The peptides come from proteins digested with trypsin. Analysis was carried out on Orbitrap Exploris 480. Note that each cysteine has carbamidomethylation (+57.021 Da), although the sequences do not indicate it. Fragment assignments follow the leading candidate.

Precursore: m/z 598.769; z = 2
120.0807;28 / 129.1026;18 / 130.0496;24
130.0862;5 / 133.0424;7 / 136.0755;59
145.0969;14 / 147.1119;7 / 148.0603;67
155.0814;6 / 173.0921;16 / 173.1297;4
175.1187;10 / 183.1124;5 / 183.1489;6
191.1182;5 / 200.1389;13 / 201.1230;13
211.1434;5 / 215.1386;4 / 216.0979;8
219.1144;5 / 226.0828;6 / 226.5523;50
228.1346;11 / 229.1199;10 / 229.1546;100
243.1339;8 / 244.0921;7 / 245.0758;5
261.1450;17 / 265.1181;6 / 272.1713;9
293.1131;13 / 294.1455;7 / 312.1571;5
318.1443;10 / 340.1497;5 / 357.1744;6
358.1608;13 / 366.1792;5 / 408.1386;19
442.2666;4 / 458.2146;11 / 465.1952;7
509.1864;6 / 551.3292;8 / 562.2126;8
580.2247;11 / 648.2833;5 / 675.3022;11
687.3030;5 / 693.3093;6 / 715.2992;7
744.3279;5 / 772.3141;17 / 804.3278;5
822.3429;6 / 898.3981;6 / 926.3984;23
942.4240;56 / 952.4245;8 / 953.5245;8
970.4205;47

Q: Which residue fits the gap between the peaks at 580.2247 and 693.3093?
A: The match is leucine or isoleucine (L/I): gap 113.0846, residue mass 113.0841.

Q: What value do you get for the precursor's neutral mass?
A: From (m/z − 1.00728) × 2 we get 1195.523 Da.

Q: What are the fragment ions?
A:
m/z 148.0603: y1
m/z 261.1450: y2
m/z 173.0921: b2
m/z 465.1952: b4
m/z 580.2247: b5
m/z 693.3093: b6
m/z 130.0496: y1-H2O
m/z 243.1339: y2-H2O
m/z 357.1744: y3-H2O
m/z 358.1608: y3-NH3
m/z 155.0814: b2-H2O
m/z 318.1443: b3-H2O
m/z 562.2126: b5-H2O
m/z 675.3022: b6-H2O
m/z 145.0969: a2
m/z 408.1386: internal-YED
m/z 509.1864: internal-TYED
m/z 136.0755: Imm-Y

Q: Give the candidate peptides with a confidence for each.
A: ATYEDLENLE (confidence 0.99)

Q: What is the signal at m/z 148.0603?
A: The annotation at m/z 148.0603 is y1, which stands for the last residue (E), charge 1+.

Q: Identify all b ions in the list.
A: b2, b4, b5 and b6.

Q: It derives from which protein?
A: 4Fe-4S dicluster domain-containing protein (CBS1_01715, A0ABX5QUE9), residues 507 to 516.

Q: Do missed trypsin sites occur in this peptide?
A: Zero missed sites.